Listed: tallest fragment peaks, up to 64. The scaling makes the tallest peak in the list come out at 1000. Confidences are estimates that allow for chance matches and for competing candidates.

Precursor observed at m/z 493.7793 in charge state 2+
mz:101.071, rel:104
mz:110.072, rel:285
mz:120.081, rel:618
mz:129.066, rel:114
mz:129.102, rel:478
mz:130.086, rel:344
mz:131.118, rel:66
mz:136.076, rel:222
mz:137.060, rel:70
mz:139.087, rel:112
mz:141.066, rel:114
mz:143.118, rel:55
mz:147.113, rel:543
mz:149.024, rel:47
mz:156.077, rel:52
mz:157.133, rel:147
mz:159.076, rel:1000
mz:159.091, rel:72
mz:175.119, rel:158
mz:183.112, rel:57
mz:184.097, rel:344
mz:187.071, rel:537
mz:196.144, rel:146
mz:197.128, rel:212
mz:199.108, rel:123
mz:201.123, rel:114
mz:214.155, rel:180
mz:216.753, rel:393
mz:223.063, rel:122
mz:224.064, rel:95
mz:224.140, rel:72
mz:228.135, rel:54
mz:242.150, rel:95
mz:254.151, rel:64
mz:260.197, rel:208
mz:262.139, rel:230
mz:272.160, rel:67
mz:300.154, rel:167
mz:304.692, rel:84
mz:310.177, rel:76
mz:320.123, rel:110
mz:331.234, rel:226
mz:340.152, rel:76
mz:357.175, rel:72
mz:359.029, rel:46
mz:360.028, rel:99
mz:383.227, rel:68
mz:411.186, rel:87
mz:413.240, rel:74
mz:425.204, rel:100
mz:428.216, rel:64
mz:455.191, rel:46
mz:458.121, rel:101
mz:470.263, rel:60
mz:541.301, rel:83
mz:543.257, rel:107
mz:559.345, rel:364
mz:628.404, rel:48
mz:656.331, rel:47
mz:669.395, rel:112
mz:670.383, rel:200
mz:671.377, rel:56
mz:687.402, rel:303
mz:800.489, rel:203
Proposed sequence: DALQK[Succinyl]ALK [confident]
Modifications: succinylation on K5; Formula: C43H75N11O15; Error: -0.4 ppm; Backbone bonds with an ion: 6 of 7; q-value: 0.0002; Protein's organism: Mus musculus; Observed mass: 985.544 Da; Order taken from the database: D1-A2
Fragment ions: a2 = 159.076; y1 = 147.113; b2 = 187.071; y1-18 = 129.102; y4 = 559.345; y1-17 = 130.086; y5 = 687.402; y3 = 331.234; y2 = 260.197; y6 = 800.489; y5-17 = 670.383; internal-LQ-28 = 214.155; b3 = 300.154; Imm-Q = 101.071; internal-LQ = 242.150; b4-17 = 411.186; internal-ALQK[Succinyl] = 541.301; internal-K[Succinyl]AL = 413.240; internal-QK[Succinyl] = 357.175; a3 = 272.160; b4 = 428.216; internal-LQK[Succinyl] = 470.263; b5 = 656.331

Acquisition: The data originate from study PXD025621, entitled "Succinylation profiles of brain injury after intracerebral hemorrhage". Sample organism: Mus musculus. The sample: strain: C57BL/6; material: brain tissue; treatment: sham (saline injection); time: 3 days after surgery; extract: succinyllysine-enriched peptides. The peptides come from proteins digested with trypsin. Fragment spectra were generated by HCD and measured on Q Exactive HF.